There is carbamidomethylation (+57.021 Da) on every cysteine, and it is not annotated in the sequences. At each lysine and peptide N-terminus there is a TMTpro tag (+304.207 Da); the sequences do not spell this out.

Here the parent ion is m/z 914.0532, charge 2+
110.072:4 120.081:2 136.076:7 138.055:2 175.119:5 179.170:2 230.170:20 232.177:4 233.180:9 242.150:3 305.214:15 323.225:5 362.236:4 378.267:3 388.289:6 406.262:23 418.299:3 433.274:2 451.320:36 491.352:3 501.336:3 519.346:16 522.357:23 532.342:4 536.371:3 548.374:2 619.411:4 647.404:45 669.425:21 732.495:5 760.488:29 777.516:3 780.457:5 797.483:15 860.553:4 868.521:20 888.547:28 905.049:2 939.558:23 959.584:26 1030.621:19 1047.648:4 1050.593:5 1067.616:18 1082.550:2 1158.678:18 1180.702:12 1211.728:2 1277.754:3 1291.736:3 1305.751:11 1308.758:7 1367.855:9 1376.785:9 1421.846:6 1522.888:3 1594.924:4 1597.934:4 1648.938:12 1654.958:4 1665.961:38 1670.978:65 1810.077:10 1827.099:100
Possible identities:
* TLQIQAAQFAK (very strong)
Elemental formula: C71[13C]14H141N17[15N]4O22
Calculated mass: 1826.0911 Da
Precursor mass error: +0.4 ppm
Intensity explained: 70%
Bonds covered: 10 of 10
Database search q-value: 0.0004
Source protein: Biogenesis of lysosome-related organelles complex 1 subunit 1 (BLOC1S1, A0A9F2R3Y9)
Protein positions: 62-72
Annotation:
120.081	imm(F)
242.150	int LQ
305.214	cleaved tag
378.267	a1
406.262	b1
451.320	y1
491.352	a2
501.336	b2-18
519.346	b2
522.357	y2
619.411	a3
647.404	b3
669.425	y3
732.495	a4
760.488	b4
780.457	y4-17
797.483	y4
860.553	a5
868.521	y5
888.547	b5
905.049	precursor-18(2+)
939.558	y6
959.584	b6
1030.621	b7
1050.593	y7-17
1067.616	y7
1158.678	b8
1180.702	y8
1277.754	a9
1291.736	y9-17
1305.751	b9
1308.758	y9
1376.785	b10
1421.846	y10
1827.099	precursor

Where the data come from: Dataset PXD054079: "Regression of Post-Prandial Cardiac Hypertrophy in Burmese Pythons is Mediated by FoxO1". Sample from Python bivittatus. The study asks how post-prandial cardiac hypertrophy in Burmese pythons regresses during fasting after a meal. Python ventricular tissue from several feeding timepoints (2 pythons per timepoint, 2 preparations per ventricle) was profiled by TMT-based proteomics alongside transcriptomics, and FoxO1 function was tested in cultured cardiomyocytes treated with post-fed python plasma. Proteolysis: trypsin. Acquisition was done on Q Exactive HF-X. Processing: isotope clusters collapsed and converted to charge 1; other peaks left as measured.